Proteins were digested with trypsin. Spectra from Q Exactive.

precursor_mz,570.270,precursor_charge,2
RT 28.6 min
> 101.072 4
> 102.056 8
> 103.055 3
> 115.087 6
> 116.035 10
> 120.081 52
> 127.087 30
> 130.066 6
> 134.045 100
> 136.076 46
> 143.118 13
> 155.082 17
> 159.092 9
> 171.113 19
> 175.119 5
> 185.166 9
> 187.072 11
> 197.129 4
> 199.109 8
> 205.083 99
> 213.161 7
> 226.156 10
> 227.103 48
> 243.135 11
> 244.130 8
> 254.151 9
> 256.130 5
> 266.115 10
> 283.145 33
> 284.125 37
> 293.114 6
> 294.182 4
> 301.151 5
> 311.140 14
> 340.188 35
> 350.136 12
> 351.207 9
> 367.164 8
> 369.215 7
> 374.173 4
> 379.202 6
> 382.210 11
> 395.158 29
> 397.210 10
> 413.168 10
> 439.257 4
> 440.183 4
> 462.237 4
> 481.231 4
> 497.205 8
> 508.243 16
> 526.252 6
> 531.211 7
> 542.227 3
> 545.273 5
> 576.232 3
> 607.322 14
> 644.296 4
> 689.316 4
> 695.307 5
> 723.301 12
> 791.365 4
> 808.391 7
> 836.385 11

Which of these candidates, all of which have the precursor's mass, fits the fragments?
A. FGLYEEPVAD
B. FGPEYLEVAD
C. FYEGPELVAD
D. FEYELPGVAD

(C)
The b and y ions that match come to 3 for A, 3 for B, 7 for C and 4 for D.

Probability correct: 99%
Peaks accounted for: y1 at 134.045 | y2 at 205.083 | b2 at 311.140 | b3 at 440.183 | b4 at 497.205 | b6 at 723.301 | b7 at 836.385 | y1-H2O at 116.035 | y2-H2O at 187.072 | a2 at 283.145 | a6 at 695.307 | a7 at 808.391 | internal-GP-CO at 127.087 | internal-VA-CO at 143.118 | internal-GP at 155.082 | internal-VA at 171.113 | internal-LV-CO at 185.166 | internal-PE-CO at 199.109 | internal-LV at 213.161 | internal-PE at 227.103 | internal-EL at 243.135 | internal-EGP-H2O at 266.115 | internal-EGP at 284.125 | internal-YE at 293.114 | internal-PEL at 340.188 | internal-YEG at 350.136 | internal-GPEL at 397.210 | internal-EGPE at 413.168 | internal-PELV at 439.257 | immonium E at 102.056 | immonium F at 120.081 | immonium Y at 136.076